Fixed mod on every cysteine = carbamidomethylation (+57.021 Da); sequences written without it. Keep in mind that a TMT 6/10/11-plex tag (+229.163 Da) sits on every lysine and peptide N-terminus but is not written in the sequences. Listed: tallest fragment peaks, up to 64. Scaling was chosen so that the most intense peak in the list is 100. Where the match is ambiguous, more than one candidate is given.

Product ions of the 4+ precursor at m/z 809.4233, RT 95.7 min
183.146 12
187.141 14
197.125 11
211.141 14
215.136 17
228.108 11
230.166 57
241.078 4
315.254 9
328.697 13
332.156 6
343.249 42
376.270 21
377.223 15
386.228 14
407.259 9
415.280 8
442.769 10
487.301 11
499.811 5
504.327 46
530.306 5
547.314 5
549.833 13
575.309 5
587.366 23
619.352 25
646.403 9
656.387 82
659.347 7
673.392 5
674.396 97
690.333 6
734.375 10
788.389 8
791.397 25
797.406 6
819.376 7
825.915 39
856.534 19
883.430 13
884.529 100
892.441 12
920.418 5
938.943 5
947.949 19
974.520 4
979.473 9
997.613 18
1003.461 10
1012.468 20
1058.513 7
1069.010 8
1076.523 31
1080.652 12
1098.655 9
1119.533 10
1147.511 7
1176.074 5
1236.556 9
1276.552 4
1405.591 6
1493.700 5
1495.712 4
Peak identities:
y1: 376.27
y2: 504.33
y3: 619.35
y4: 734.38
y5: 791.40
y6: 892.44
y7: 979.47
y8: 1076.52
y9: 1236.56
y10²⁺: 797.41
y11²⁺: 825.92
y12²⁺: 883.43
y13²⁺: 947.95
y14²⁺: 1012.47
y15²⁺: 1069.01
y16²⁺: 1119.53
y17²⁺: 1176.07
b1: 343.25
b3: 587.37
b4: 674.40
b6: 884.53
b7: 997.61
b8: 1098.66
y2-NH3: 487.30
y8-H2O: 1058.51
y13-H2O²⁺: 938.94
y14-H2O²⁺: 1003.46
b4-H2O: 656.39
b8-H2O: 1080.65
a1: 315.25
a4: 646.40
a6: 856.53
int. PI-CO: 183.15
int. IT-CO: 187.14
int. IT-H2O: 197.13
int. PI: 211.14
int. IT: 215.14
int. PFS: 332.16
int. GK: 415.28
int. DGK: 530.31
int. GKC: 575.31
int. EDGK: 659.35
int. DGKC: 690.33
cleaved tag: 230.17
Top candidate: LPFSPIITLEEDGKCPSTGDDQK
Certainty: 0.99
Modifications: only the fixed ones
Calculated mass: 3233.7098 Da
Bond coverage: 20 of 22
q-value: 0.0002
Protein match: NHS-like protein 2 (Nhsl2, B1AXH1)
Taxon: Mus musculus
Neutral mass: 3233.664 Da
Stretches of unproven order: P2-F3, P5-I6

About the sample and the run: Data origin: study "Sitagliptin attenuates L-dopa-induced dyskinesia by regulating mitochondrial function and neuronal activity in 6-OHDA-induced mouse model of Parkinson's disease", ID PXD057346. The sample is from Mus musculus. Conditions of this sample: run type: fraction series; material: striatum; mixed conditions: vehicle + L-dopa and sitagliptin + L-dopa; fraction: fraction 09. The digestion used trypsin. Tandem mass spectra were obtained on Orbitrap Exploris 240 by means of HCD fragmentation.